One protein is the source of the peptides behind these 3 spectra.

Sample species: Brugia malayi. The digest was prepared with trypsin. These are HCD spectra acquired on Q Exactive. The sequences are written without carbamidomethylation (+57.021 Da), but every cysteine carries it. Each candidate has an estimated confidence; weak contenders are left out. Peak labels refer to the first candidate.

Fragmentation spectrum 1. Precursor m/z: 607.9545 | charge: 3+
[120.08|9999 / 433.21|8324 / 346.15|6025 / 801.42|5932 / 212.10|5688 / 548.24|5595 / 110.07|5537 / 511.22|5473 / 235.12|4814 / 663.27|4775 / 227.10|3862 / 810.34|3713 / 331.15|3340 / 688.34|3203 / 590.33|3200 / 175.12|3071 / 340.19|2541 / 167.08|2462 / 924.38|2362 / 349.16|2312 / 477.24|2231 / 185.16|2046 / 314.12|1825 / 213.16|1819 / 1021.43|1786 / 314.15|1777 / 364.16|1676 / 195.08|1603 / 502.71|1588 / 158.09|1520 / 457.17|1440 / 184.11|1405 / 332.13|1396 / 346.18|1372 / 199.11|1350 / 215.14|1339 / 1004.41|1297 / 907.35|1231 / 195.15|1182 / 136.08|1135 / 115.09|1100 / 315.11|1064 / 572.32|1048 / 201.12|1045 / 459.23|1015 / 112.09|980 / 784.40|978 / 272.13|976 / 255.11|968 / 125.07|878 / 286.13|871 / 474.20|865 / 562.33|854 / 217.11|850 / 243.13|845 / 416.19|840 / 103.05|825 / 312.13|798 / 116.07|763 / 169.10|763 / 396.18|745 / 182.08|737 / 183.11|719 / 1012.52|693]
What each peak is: y1+ (175.12), y3+ (346.18), y4+ (433.21), y4++ (217.11), y5+ (548.24), y6+ (663.27), y6++ (332.13), y7+ (810.34), y8+ (924.38), y9+ (1021.43), y9++ (511.22), b2+ (212.10), b3+ (349.16), b6+ (688.34), b7+ (801.42), b9+ (1012.52), y1-NH3+ (158.09), y2-NH3+ (272.13), y4-NH3+ (416.19), y8-NH3+ (907.35), y9-NH3+ (1004.41), y9-NH3++ (502.71), b2-NH3+ (195.08), b3-H2O+ (331.15), b7-NH3+ (784.40), a2+ (184.11), PE-CO internal (199.11), EL-CO internal (215.14), PE internal (227.10), PH internal (235.12), EL internal (243.13), PEL internal (340.19), HPE-H2O internal (346.15), HPE internal (364.16), PNFD internal (474.20), HPEL internal (477.24), Imm-H (110.07), Imm-R-NH3 (112.09), Imm-F (120.08)
Assignment: NPHPELLPNFDDSGNR
Assignment confidence: 99%
Not ruled out: none in contention

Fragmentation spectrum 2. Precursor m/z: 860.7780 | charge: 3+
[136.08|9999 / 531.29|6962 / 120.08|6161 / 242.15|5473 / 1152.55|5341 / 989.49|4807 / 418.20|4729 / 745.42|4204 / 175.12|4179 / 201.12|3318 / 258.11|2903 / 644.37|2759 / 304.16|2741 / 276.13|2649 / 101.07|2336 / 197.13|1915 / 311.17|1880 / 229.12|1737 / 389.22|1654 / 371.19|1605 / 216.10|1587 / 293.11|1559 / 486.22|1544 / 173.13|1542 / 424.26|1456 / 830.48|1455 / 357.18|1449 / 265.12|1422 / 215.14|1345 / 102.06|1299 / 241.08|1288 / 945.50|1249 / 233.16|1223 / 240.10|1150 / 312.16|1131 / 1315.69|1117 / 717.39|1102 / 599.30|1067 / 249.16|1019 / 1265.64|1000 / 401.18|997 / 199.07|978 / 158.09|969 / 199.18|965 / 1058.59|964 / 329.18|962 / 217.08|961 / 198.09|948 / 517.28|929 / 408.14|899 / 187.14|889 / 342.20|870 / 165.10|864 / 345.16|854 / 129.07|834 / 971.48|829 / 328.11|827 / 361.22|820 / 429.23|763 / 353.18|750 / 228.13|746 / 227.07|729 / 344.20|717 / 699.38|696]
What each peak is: y1+ (175.12), y2+ (304.16), y3+ (418.20), y4+ (531.29), y5+ (644.37), y6+ (745.42), y8+ (989.49), y9+ (1152.55), y10+ (1265.64), b2+ (129.07), b3+ (242.15), b4+ (389.22), b5+ (517.28), b7+ (717.39), b8+ (830.48), b9+ (945.50), b10+ (1058.59), b12+ (1315.69), y1-NH3+ (158.09), y3-NH3+ (401.18), y8-H2O+ (971.48), b7-H2O+ (699.38), a2+ (101.07), a4+ (361.22), SL-CO internal (173.13), TL-CO internal (187.14), TL-H2O internal (197.13), QS-H2O internal (198.09), DT-H2O internal (199.07), SL internal (201.12), TL internal (215.14), QS internal (216.10), DT internal (217.08), LN internal (228.13), ID internal (229.12), QE-H2O internal (240.10), QE internal (258.11), YE-CO internal (265.12), FQ internal (276.13), YE internal (293.11), QSL-H2O internal (311.17), QSL internal (329.18), LID internal (342.20), IQE-H2O internal (353.18), DIQ internal (357.18), IQE internal (371.19), YED internal (408.14), SLID internal (429.23), DIQE internal (486.22), Imm-E (102.06), Imm-F (120.08), Imm-Y (136.08)
Assignment: GALFQSLIDIQELYEDTLLNER
Assignment confidence: 99%
Not ruled out: none in contention

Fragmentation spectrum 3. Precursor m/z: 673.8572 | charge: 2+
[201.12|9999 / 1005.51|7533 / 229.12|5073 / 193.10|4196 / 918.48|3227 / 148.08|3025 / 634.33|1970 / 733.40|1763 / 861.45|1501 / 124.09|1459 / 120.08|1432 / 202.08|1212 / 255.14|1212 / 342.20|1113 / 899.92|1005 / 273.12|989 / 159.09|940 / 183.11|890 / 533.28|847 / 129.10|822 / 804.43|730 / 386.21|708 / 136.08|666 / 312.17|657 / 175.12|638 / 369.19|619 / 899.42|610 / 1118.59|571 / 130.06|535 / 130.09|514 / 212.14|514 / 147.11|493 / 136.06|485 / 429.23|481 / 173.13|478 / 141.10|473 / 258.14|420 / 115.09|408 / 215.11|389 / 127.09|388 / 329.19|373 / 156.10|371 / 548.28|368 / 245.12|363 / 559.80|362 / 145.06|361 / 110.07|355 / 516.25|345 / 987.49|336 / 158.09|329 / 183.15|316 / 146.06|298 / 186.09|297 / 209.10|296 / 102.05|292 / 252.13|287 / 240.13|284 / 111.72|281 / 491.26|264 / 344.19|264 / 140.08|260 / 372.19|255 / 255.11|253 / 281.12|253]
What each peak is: y1+ (175.12), y3+ (329.19), y4+ (386.21), y5+ (533.28), y6+ (634.33), y7+ (733.40), y8+ (804.43), y9+ (861.45), y10+ (918.48), y11+ (1005.51), y12+ (1118.59), y12++ (559.80), b2+ (229.12), b3+ (342.20), b4+ (429.23), y1-NH3+ (158.09), y2-NH3+ (255.14), y3-NH3+ (312.17), y4-NH3+ (369.19), y5-NH3+ (516.25), y11-H2O+ (987.49), a2+ (201.12), SG internal (145.06), GGA internal (186.09), SGG internal (202.08), ISG-H2O internal (240.13), ISG internal (258.14), SGGA internal (273.12), Imm-F (120.08)
Assignment: DLISGGAVTFGGPR
Assignment confidence: 99%
Not ruled out: none in contention

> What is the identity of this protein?
BMA-DLG-1 (Bma-dlg-1, A0A0I9N4K6).

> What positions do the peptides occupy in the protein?
GALFQSLIDIQELYEDTLLNER (44-65), NPHPELLPNFDDSGNR (410-425), DLISGGAVTFGGPR (562-575).

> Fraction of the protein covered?
The protein has 910 residues and they cover 52 of them (6%).